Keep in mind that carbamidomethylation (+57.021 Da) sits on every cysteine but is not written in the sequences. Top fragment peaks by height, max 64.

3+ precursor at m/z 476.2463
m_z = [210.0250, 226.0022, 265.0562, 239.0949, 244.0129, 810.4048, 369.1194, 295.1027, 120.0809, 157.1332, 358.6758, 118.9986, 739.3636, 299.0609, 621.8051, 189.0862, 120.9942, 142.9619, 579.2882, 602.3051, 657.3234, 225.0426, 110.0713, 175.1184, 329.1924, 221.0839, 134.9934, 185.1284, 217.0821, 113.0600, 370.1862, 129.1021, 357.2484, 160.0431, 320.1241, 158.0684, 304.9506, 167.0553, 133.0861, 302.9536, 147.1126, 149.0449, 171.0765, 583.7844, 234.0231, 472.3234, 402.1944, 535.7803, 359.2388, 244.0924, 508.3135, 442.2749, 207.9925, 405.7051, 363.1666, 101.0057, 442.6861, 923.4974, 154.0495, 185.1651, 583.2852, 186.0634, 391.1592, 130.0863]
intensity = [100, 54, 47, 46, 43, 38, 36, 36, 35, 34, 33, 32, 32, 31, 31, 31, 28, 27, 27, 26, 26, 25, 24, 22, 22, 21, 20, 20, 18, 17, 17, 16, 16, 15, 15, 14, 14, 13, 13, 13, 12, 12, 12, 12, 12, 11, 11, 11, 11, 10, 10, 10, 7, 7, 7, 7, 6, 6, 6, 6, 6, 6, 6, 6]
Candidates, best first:
1) LAGDFIAHCLPGR: very high
Modified residues: only the fixed ones | Theoretical neutral mass: 1425.7187 Da | Bonds covered: 9 of 12 | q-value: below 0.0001 | Neutral mass: 1425.717 Da | Residues whose order the peaks leave open: G3-D4, F5-I6, P11-G12
What each peak is: {"175.12": "y1 +R", "329.19": "y3 +PG", "442.27": "y4 +L", "602.31": "y5 +C", "739.36": "y6 +H", "370.19": "y6++", "810.40": "y7 +A", "405.71": "y7++", "535.78": "y9++ +FI", "621.81": "y11++ +GD", "657.32": "y12++ +A", "185.13": "b2 +LA", "157.13": "a2", "244.09": "internal AGD", "320.12": "internal GDF", "391.16": "internal AGDF", "110.07": "H immonium", "120.08": "F immonium"}

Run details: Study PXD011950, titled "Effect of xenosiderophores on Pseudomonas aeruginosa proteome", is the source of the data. Sample origin: Pseudomonas aeruginosa PAO1. Digestion was done with trypsin. Spectrometer: Q Exactive.